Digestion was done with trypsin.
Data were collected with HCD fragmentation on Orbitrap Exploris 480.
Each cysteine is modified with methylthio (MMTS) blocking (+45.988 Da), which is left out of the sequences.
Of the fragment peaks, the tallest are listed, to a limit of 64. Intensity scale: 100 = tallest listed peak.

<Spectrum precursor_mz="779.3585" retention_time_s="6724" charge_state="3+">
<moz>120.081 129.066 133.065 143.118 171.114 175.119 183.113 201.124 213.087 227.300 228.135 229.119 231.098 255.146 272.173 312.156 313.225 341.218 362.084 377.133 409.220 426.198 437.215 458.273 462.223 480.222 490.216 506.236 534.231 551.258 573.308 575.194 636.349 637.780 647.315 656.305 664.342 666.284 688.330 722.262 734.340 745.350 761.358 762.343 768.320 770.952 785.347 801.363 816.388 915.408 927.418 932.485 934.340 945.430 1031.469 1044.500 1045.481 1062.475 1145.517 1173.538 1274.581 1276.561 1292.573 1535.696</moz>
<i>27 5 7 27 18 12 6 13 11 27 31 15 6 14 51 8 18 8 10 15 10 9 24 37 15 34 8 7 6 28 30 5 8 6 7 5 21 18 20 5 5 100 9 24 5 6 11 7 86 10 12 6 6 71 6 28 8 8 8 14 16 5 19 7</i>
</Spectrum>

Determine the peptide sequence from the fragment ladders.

With m/z 779.3585 and charge 3+, the precursor has a neutral mass of 2335.054 Da.

y ions, from the C-terminus, starting at water plus a proton (19.018):
y1 175.119: +156.101 = R
y2 272.173: +97.054 = P
y4 458.273: +186.100 = a mass that would fit S + V
y5 573.308: +115.035 = D
y6 688.330: +115.022 = D
y7 745.350: +57.020 = G
y8 816.388: +71.038 = A
y9 945.430: +129.042 = E
y10 1044.500: +99.070 = V
y11 1173.538: +129.038 = E
y12 1274.581: +101.043 = T
y14 1535.696: +261.115 = a mass that would fit F + N
Going from the last y ion to the whole peptide (MH+): 800.36 = residues left unassigned

The b ladder begins at 1.007 (a proton) and is read from the N-terminus:
b2 171.114: +170.107 = a mass that would fit A + V, or G + L/I
b3 228.135: +57.021 = G
b4 341.218: +113.083 = L/I
b5 490.216: +148.998 = C(+45.99)
b? 801.363: +311.147 = residues left unassigned
b? 915.408: +114.045 = N
b? 1062.475: +147.067 = F
b? 1292.573: +230.098 = a mass that would fit E + T, or M + V

Partial sequence: <gap 170.107>GLC<gap 311.147>NFTEVEAGDD<gap 186.100>PR. Leu and Ile weigh the same, so both are written L.

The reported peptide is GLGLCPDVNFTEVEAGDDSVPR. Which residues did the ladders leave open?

Gap 170.107 -> GL (170.106)
Gap 311.147 -> PDV (311.148)
Gap 186.100 -> SV (186.100)
Total: 2335.046 Da calculated, 2335.054 Da from the precursor.

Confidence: 99%
Annotation: 120.081 -> F immonium | 129.066 -> int AG | 143.118 -> a2 | 171.114 -> b2 | 175.119 -> y1 | 201.124 -> int EV-CO | 213.087 -> int PD | 228.135 -> b3 | 229.119 -> int EV | 231.098 -> int TE | 255.146 -> y2-NH3 | 272.173 -> y2 | 312.156 -> int PDV | 313.225 -> a4 | 341.218 -> b4 | 362.084 -> int CPD | 426.198 -> int PDVN | 458.273 -> y4 | 462.223 -> a5 | 490.216 -> b5 | 573.308 -> y5 | 688.330 -> y6 | 745.350 -> y7 | 801.363 -> b8 | 816.388 -> y8 | 915.408 -> b9 | 927.418 -> y9-H2O | 945.430 -> y9 | 1044.500 -> y10 | 1062.475 -> b10 | 1145.517 -> b11-H2O | 1173.538 -> y11 | 1274.581 -> y12 | 1292.573 -> b12 | 1535.696 -> y14